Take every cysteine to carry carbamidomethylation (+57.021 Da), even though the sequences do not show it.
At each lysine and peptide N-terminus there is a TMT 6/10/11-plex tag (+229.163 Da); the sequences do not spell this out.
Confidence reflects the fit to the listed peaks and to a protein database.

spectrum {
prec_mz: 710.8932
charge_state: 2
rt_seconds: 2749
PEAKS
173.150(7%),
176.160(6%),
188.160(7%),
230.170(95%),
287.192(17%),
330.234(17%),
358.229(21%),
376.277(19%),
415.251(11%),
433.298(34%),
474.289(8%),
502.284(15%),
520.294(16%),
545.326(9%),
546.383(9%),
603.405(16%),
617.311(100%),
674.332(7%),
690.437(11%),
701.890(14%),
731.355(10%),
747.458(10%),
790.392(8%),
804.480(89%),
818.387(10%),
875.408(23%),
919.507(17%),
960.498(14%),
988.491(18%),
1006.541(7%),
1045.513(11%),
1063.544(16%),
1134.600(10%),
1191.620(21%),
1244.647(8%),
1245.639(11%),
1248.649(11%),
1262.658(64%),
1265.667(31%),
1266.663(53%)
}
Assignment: GAGSDGGSGLGK, probability 0.99
Monoisotopic mass: 1419.7724 Da; Mass error: -0.4 ppm; Intensity explained: 70%; Protein: Iron-sulfur clusters transporter ABCB7, mitochondrial (ABCB7-RB, E6PBW9); Species: Drosophila melanogaster
Fragment annotation:
y1: 376.277
y2: 433.298
y3: 546.383
y4: 603.405
y5: 690.437
y6: 747.458
y7: 804.480
y8: 919.507
y9: 1006.541
y11: 1134.600
b1: 287.192
b2: 358.229
b3: 415.251
b4: 502.284
b5: 617.311
b6: 674.332
b7: 731.355
b8: 818.387
b9: 875.408
b10: 988.491
b11: 1045.513
a2: 330.234
a4: 474.289
a8: 790.392
a10: 960.498
prec-H2O^2+: 701.890
tag ion: 230.170

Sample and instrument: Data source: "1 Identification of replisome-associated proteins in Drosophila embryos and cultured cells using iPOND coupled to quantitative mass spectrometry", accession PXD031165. Sample origin: Drosophila melanogaster. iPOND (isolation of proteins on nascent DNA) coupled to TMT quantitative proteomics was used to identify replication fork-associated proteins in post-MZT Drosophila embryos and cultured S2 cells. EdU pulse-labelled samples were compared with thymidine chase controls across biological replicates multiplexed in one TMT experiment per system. Recorded for this sample: extract: iPOND streptavidin pull-down of EdU-labelled nascent chromatin; multiplexed conditions: EdU pulse and thymidine chase replicates. Enzymatic digestion was performed using trypsin. For these spectra the fragmentation method was HCD.